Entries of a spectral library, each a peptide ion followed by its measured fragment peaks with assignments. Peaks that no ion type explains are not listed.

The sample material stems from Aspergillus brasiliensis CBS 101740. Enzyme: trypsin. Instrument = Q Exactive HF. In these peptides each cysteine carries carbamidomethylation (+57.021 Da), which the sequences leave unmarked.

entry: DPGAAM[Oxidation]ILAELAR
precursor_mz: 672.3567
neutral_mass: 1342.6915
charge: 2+
mz: [270.108, 341.146, 559.321, 213.087, 939.560, 175.119, 868.530, 640.356, 185.092, 785.484, 1003.557, 252.098]
intensity: [1000, 977, 849, 827, 823, 811, 722, 612, 590, 528, 405, 301]
ann: ["b3", "b4", "y5", "b2", "y9-64", "y1", "y8-64", "precursor-64^2", "a2", "y7", "y9", "b3-18"]
Match confidence: 90%

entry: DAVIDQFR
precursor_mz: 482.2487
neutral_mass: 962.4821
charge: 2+
mz: [678.357, 72.081, 86.097, 187.071, 159.076, 565.275, 450.245, 175.119, 185.164, 120.081, 777.419, 286.140, 88.040, 258.146, 158.092, 213.160, 84.045, 112.087]
intensity: [1000, 894, 789, 787, 577, 569, 488, 288, 218, 214, 211, 191, 124, 106, 98, 96, 80, 79]
ann: ["y5", "imm. V", "imm. L/I", "b2", "a2", "y4", "y3", "y1", "internal-VI-28", "imm. F", "y6", "b3", "a1", "a3", "y1-17", "internal-VI", "imm. Q-17", "imm. R-17"]
Match confidence: 99%

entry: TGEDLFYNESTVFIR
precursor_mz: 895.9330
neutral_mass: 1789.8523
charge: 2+
mz: [965.503, 722.421, 403.145, 851.460, 136.075, 175.119, 261.157]
intensity: [1000, 645, 484, 410, 383, 382, 261]
ann: ["y8", "y6", "b4", "y7", "imm. Y", "y1", "internal-LF"]
Match confidence: 99%